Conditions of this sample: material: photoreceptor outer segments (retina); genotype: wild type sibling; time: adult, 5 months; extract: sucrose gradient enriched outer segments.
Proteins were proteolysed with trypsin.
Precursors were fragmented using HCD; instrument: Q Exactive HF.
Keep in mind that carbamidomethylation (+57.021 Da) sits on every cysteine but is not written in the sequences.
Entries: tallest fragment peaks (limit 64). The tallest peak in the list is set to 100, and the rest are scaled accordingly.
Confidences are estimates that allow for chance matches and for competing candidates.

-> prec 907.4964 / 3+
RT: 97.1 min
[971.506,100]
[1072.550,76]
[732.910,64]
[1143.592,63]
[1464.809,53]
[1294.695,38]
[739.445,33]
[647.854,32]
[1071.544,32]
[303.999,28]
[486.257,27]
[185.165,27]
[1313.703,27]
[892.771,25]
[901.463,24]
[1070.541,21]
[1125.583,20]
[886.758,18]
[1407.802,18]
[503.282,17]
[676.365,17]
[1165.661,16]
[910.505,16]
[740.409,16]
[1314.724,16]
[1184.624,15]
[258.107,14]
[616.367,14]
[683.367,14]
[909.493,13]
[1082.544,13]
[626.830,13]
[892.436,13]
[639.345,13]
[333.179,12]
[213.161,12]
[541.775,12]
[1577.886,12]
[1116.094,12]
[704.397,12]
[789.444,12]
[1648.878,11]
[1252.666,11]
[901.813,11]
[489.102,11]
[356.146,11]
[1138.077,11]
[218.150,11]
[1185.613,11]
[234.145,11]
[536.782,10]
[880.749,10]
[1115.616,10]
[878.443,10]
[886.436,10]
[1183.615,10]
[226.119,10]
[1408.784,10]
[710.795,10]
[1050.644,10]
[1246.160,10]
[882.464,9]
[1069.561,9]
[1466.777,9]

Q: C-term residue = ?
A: A (alanine).

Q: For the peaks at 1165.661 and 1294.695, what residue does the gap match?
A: Subtraction gives 129.034, which matches the residue mass of glutamate (E) (129.043).

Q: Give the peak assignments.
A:
ion	m/z
y2	218.15
y3	333.18
y5	503.28
y6	616.37
y9	971.51
y9^2	486.26
y10	1072.55
y10^2	536.78
y11	1143.59
y13	1313.70
y20^2	1069.56
b2	213.16
b6	739.45
b9	1050.64
b10	1165.66
b11	1294.70
b11^2	647.85
b12	1407.80
b12^2	704.40
b13	1464.81
b13^2	732.91
b14	1577.89
b14^2	789.44
y11-H2O	1125.58
y14-H2O	1408.78
y23-NH3^2	1246.16
b11-NH3^2	639.35
a2	185.17
parent-NH3^3	901.81
internal QE	258.11
internal PEE	356.15

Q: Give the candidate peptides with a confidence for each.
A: VIQELRPTLDELGIATPEELGIDKA
P(correct): 99%